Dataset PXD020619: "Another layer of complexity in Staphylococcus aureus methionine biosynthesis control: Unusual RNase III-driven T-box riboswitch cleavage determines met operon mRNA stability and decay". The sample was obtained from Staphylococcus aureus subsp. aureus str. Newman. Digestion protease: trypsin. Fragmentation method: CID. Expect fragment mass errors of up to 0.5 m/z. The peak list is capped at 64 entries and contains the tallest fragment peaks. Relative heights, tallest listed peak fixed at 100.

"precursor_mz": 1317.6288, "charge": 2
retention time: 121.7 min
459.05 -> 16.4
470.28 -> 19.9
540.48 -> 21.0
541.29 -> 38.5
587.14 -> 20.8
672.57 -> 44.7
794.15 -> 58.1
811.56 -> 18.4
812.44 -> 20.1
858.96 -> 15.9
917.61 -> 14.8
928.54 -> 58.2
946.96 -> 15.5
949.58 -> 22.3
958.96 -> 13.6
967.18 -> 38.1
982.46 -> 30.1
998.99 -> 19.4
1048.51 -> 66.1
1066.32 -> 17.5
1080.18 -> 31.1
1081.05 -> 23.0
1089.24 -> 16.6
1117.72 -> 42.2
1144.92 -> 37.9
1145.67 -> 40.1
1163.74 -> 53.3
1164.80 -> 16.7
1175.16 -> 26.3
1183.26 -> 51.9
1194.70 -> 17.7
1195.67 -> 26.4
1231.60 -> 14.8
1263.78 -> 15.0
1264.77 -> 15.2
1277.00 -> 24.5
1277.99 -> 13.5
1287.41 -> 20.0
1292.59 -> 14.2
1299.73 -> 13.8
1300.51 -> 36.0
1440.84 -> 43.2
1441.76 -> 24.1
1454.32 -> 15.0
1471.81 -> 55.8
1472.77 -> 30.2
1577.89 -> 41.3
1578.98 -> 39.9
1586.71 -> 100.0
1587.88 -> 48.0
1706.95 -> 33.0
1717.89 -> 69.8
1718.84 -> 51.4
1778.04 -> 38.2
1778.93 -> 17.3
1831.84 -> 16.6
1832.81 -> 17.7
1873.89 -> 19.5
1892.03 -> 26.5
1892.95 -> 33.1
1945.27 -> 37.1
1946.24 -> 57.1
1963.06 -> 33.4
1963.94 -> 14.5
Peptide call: [+57.0215]-VLMSALANAEHNYDMNTDELVVK (70%)
Interpreted peaks: 470.28 -> b4-H2O, 672.57 -> b6, 794.15 -> b14(2+), 917.61 -> y8, 928.54 -> b9, 967.18 -> b17(2+), 1048.51 -> y9, 1089.24 -> b19(2+), 1117.72 -> y20(2+), 1145.67 -> b20(2+) or y10-H2O, 1163.74 -> y10, 1164.80 -> y10 M+1, 1183.26 -> y21(2+), 1194.70 -> b11, 1440.84 -> y12, 1441.76 -> y12 M+1, 1471.81 -> b13, 1472.77 -> b13 M+1, 1577.89 -> y13, 1578.98 -> y13 M+1, 1706.95 -> y14, 1717.89 -> b15, 1718.84 -> b15 M+1, 1778.04 -> y15, 1778.93 -> y15 M+1, 1831.84 -> b16, 1832.81 -> b16 M+1, 1873.89 -> y16-H2O, 1892.03 -> y16, 1892.95 -> y16 M+1, 1963.06 -> y17, 1963.94 -> y17 M+1